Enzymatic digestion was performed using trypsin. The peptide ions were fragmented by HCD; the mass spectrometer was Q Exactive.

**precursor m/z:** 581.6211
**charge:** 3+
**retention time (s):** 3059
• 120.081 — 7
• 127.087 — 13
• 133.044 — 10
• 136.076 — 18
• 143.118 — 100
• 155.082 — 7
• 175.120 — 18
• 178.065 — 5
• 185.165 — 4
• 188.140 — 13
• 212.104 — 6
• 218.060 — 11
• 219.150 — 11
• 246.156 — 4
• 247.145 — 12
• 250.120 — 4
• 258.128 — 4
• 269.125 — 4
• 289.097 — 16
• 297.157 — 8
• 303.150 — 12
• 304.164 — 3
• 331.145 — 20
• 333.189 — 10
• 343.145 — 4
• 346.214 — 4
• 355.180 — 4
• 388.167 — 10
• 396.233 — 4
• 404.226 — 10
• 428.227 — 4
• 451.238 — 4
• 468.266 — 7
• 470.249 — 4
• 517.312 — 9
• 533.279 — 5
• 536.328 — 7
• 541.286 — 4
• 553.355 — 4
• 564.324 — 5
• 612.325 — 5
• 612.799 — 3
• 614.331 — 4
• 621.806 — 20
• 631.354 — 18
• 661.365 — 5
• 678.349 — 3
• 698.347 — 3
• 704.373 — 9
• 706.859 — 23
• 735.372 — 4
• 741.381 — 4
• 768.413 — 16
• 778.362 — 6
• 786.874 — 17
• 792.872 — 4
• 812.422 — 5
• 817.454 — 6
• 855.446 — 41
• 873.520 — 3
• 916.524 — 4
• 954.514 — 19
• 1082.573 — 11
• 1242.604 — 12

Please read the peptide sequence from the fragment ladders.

From precursor m/z 581.6211 and charge 3+, the neutral mass comes to 1741.841 Da.

y series read C-terminus first; origin at water plus a proton (19.018):
y1 175.120: +156.102 = R
y2 246.156: +71.036 = A
y3 333.189: +87.033 = S
y4 404.226: +71.037 = A
y5 517.312: +113.086 = L/I
y6 631.354: +114.042 = N
y7 768.413: +137.059 = H
y8 855.446: +87.033 = S
y9 954.514: +99.068 = V
y10 1082.573: +128.059 = Q
y11 1242.604: +160.031 = C(+57.02)
What remains between the final y ion and the whole peptide (MH+)? 500.24 = a gap, left open

In the b series, reading runs from the N-terminus and begins at a proton (1.007):
b(n) 331.145: +330.138 = a gap, left open
b(n) 388.167: +57.022 = G

Joining the ladders at b 388.167 and y 1242.604: 113.09 = L/I

Reading, N- to C-terminus: [gap 330.138]GLC(cam)QVSHNLASAR (unresolved stretches are given as masses). L is written for L/I.

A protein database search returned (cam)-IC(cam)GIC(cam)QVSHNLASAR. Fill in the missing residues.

(cam)-IC(cam) weighs 330.136, for the gap of 330.138.
Whole peptide: calculated 1741.835 Da, measured 1741.841.

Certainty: 85%
Assignments:
m/z 143.118: a1
m/z 855.446: y8
m/z 706.859: y13++
m/z 621.806: y11++
m/z 331.145: b2
m/z 954.514: y9
m/z 631.354: y6
m/z 175.120: y1
m/z 786.874: y14++
m/z 768.413: y7
m/z 289.097: internal-C(cam)Q
m/z 303.150: a2
m/z 1242.604: y11
m/z 1082.573: y10
m/z 218.060: internal-C(cam)G
m/z 388.167: b3
m/z 133.044: immonium C(cam)
m/z 404.226: y4
m/z 333.189: y3
m/z 517.312: y5
m/z 778.362: y14-NH3++
m/z 533.279: y10-NH3++
m/z 428.227: y8++
m/z 246.156: y2
m/z 614.331: y6-NH3
m/z 678.349: y12++
m/z 698.347: y13-NH3++
m/z 612.799: y11-H2O++